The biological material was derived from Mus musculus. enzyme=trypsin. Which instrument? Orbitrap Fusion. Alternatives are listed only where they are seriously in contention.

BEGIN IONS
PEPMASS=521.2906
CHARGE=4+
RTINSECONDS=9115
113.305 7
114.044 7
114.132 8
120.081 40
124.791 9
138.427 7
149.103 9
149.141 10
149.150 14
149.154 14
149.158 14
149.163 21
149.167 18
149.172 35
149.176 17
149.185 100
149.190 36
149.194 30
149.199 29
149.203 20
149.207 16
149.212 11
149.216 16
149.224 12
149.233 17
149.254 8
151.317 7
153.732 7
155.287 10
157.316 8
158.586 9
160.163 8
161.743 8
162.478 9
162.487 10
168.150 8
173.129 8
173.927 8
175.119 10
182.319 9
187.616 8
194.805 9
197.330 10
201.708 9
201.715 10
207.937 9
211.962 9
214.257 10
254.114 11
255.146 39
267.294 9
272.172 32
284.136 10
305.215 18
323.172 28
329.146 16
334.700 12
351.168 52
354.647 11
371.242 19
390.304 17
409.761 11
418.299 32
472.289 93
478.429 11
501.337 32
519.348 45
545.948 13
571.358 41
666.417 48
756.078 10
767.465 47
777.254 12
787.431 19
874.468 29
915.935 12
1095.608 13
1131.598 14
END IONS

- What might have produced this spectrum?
  (tmtpro)-ITFTPSSGISSEVTVPR
Reliability: 99%

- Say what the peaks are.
    120.081 imm(F)
  175.119 y1
  255.146 y2-NH3
  272.172 y2
  305.215 intact tag
  329.146 PSSG internal
  371.242 y3
  390.304 a1
  418.299 b1
  472.289 y4
  501.337 b2-H2O
  519.348 b2
  571.358 y5
  666.417 b3
  767.465 b4
  787.431 y7
  874.468 y8
  1095.608 b8
  1131.598 y11

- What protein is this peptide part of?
  Tenascin-R (Tnr, Q8BYI9), residues 718 to 734.

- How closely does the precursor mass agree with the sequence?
  We calculate m/z 521.2905, so the error is +0.2 ppm.

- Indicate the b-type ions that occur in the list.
  b1, b2, b3, b4 and b8.